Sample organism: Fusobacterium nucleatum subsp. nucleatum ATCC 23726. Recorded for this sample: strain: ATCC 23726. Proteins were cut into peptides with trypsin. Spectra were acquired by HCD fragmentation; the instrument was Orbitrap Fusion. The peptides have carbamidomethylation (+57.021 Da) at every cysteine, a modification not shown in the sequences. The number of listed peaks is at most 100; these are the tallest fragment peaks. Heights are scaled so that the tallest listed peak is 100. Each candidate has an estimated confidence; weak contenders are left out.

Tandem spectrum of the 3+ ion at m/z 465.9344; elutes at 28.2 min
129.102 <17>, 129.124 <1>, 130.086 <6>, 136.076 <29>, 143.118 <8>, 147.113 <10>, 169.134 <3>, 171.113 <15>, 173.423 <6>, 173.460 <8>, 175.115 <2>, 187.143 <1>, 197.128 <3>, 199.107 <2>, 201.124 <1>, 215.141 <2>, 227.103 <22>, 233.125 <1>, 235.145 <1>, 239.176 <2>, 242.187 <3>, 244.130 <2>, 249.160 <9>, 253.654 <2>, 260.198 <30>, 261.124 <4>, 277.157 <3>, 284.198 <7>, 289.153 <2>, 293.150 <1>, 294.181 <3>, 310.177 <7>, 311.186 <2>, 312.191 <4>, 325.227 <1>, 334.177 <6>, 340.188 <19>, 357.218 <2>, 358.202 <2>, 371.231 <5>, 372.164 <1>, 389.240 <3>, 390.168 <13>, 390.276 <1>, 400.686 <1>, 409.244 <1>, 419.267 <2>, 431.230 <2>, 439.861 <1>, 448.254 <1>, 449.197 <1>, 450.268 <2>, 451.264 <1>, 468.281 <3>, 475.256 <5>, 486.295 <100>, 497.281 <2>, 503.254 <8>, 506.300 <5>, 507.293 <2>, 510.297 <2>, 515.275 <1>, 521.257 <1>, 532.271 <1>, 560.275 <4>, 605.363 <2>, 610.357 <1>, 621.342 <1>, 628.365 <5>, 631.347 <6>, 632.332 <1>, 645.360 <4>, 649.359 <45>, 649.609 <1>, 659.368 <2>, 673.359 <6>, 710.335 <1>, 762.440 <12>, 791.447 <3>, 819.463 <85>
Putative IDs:
1. KDIGTLYVPVKY, 0.99
Modifications: none | Share of listed intensity explained: 17% | Protein: Phosphoribosylamine--glycine ligase (purD, Q8REV7) | Protein's organism: Fusobacterium nucleatum | Precursor neutral mass: 1394.781 Da
Fragment ions: 136.076 immonium Y | 227.103 b2-NH3 | 340.188 b3-NH3 | 310.177 y2 | 506.300 y4 | 628.365 b6 | 199.107 b4-NH3 2+ | 253.654 y4 2+ | 244.130 b2 | 605.363 y5 | 357.218 b3 | 497.281 b5-H2O | 515.275 b5 | 293.150 y2-NH3 | 409.244 y3 | 610.357 b6-H2O
Apparently also in the isolation window: IGIYPEIK (2+, m/z 466.78): 147.113 y1 | 171.113 b2 | 260.198 y2 | 284.198 b3 | 389.240 y3 | 486.295 y4 | 649.359 y5 | 673.359 b6 | 762.440 y6 | 819.463 y7